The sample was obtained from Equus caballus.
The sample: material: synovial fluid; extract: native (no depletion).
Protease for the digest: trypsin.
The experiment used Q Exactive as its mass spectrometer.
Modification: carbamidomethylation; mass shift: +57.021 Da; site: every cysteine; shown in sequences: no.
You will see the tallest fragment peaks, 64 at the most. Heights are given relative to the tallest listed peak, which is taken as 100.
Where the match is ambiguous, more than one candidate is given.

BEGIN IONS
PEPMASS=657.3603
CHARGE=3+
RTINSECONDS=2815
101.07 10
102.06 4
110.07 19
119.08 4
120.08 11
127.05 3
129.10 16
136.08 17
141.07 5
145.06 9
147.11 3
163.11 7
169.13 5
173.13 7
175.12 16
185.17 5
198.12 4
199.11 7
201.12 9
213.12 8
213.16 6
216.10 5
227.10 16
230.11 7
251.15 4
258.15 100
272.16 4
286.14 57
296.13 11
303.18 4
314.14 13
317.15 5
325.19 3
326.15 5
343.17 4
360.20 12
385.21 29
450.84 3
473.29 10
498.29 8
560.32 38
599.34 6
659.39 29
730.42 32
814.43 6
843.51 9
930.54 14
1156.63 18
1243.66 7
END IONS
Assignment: GDIVLTQSPESLAVSLGQR
Certainty: high, 99%
PTMs: none
Monoisotopic mass: 1969.0480 Da
Error: +5.6 ppm
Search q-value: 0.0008
Peptide ends: one end was not made by the enzyme
Stretches of unproven order: G1-I3, P9-E10
Fragment ions:
imm(Q) 101.07
imm(E) 102.06
a2 145.06
internal-SL-CO 173.13
y1 175.12
internal-IV-CO 185.17
internal-PE-CO 199.11
internal-SL 201.12
internal-IV 213.16
internal-QS 216.10
internal-PE 227.10
internal-TQ 230.11
a3 258.15
internal-SLA 272.16
b3 286.14
internal-SPE-H2O 296.13
y2 303.18
internal-SPE 314.14
internal-TQS 317.15
y3-NH3 343.17
y3 360.20
b4 385.21
y4 473.29
b5 498.29
y5 560.32
b6 599.34
y6 659.39
y7 730.42
b8 814.43
y8 843.51
y9 930.54
y11 1156.63
y12 1243.66